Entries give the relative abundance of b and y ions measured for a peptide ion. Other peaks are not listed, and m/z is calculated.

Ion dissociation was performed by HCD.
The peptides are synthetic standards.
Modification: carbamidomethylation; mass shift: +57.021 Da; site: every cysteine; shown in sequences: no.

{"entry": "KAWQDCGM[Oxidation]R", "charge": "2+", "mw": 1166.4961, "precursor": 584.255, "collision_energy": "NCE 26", "masses": [175.12,200.14,386.22,484.69,539.21,629.30,654.23,782.29,968.37,1039.41], "heights": [105,192,160,353,374,411,361,464,1000,734], "ion": ["y1","b2","b3","y7 2+","y4","b5","y5","y6","y7","y8"]}

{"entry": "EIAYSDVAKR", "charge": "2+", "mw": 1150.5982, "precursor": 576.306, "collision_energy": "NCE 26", "masses": [175.12,243.13,303.21,314.17,338.19,374.25,419.72,455.24,473.32,477.23,511.79,588.35,675.38,679.29,838.44,849.40,909.48], "heights": [82,294,28,229,36,73,169,656,97,39,143,165,642,19,524,12,1000], "ion": ["y1","b2","y2","b3","y6 2+","y3","y7 2+","y8 2+","y4","b4","y9 2+","y5","y6","b6","y7","b8","y8"]}

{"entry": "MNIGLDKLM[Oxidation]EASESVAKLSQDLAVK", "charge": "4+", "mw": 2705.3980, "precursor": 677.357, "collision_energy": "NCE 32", "masses": [147.11,246.09,246.18,317.22,359.17,430.30,501.30,536.82,629.87,688.37,726.72,737.91,760.42,764.41,772.40,773.43,783.42,821.11,837.95,854.10,859.13,873.50,911.47,968.01,1001.60,1072.64,1089.57], "heights": [207,1000,137,84,84,138,70,71,105,103,160,115,221,159,54,104,784,396,99,55,218,312,105,144,125,162,60], "ion": ["y1","b2","y2","y3","b3","y4","y9 2+","y10 2+","y12 2+","y19 3+","y20 3+","y14 2+","y7","y21 3+","b7","y15 2+","y22 3+","y23 3+","y16 2+","b24 3+","y24 3+","y8","y17 2+","y18 2+","y9","y10","y20 2+"]}

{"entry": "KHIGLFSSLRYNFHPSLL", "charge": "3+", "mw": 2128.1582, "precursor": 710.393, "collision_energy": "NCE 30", "masses": [132.10,245.19,266.16,332.22,379.25,429.27,566.33,630.35,696.42,708.89,782.43,850.95,875.97,932.51,1001.04], "heights": [239,243,315,58,226,1000,78,58,252,70,300,681,534,613,212], "ion": ["y1","y2","b2","y3","b3","y4","y5","y10 2+","b6","b12 2+","b13 2+","b14 2+","y15 2+","y16 2+","y17 2+"]}

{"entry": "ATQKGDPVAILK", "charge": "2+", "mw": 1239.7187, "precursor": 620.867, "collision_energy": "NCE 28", "masses": [147.11,173.09,260.20,301.15,349.68,373.28,399.21,429.25,434.73,444.32,470.79,486.27,491.27,534.82,547.81,585.35,601.29,640.44,698.35,755.47,797.42,812.49,868.45,940.58,981.54,1068.64,1094.62], "heights": [323,116,563,102,22,147,90,39,234,162,155,46,79,203,22,275,416,807,29,121,139,1000,542,546,516,86,156], "ion": ["y1","b2","y2","b3","b7 2+","y3","b8 2+","b4","b9 2+","y4","y9 2+","b5","b10 2+","y10 2+","b11 2+","y11 2+","b6","y6","b7","y7","b8","y8","b9","y9","b10","y10","b11"]}

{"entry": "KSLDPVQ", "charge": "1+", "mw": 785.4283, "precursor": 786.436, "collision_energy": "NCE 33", "masses": [147.08,216.13,246.14,329.22,343.20,444.25,458.22,541.30,571.31,640.37], "heights": [341,34,109,76,726,1000,179,43,26,341], "ion": ["y1","b2","y2","b3","y3","b4","y4","b5","y5","b6"]}